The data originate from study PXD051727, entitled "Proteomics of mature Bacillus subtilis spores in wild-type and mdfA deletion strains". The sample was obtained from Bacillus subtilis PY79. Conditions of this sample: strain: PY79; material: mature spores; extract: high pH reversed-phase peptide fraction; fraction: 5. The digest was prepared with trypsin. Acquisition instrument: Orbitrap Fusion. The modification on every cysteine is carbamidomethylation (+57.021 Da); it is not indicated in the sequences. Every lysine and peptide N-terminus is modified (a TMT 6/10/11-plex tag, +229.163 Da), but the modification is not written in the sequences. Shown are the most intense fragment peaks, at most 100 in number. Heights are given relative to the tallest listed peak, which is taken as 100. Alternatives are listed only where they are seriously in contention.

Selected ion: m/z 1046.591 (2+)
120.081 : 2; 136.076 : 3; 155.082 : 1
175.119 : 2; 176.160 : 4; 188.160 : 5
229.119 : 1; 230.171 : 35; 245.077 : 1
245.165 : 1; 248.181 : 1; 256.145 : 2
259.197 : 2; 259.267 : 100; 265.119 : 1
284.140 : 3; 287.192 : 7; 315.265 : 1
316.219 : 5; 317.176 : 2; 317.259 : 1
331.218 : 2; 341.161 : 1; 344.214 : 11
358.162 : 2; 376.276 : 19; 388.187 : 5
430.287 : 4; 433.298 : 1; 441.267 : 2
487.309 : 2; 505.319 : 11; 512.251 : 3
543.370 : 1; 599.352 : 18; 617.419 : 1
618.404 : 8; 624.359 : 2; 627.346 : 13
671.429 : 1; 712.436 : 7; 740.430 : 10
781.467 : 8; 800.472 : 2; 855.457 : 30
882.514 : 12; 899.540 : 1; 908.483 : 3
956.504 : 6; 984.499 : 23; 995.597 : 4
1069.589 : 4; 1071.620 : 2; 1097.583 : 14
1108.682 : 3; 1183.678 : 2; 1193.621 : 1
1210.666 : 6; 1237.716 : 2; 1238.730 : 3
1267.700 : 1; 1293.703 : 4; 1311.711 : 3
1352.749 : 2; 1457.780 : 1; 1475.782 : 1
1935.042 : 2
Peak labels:
immonium Y: 136.076
int. GP: 155.082
int. LD: 229.119
cleaved tag: 230.171
int. DE: 245.077
int. PW-CO: 256.145
a1: 259.197
int. TY: 265.119
int. PW: 284.140
b1: 287.192
a2: 316.219
int. GPW: 341.161
b2: 344.214
int. LDE: 358.162
y1: 376.276
b3: 441.267
y2-H2O: 487.309
y2: 505.319
int. PWLD: 512.251
a4: 599.352
y3: 618.404
b4: 627.346
a5: 712.436
b5: 740.430
y4: 781.467
b6: 855.457
y5: 882.514
a7: 956.504
b7: 984.499
y6: 995.597
a8: 1069.589
b8: 1097.583
y7: 1108.682
b9: 1210.666
y8: 1237.716
b10-H2O: 1293.703
b10: 1311.711
y9: 1352.749
Potential peptides:
* GGPWLDELITYIEK (99%)
Mods: only the fixed ones
Monoisotopic mass: 2091.1658 Da
Explained intensity: 65%
Bonds covered: 13 of 13
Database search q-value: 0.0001
Organism: Bacillus subtilis
Measured neutral mass: 2091.167 Da
Order taken from the database: none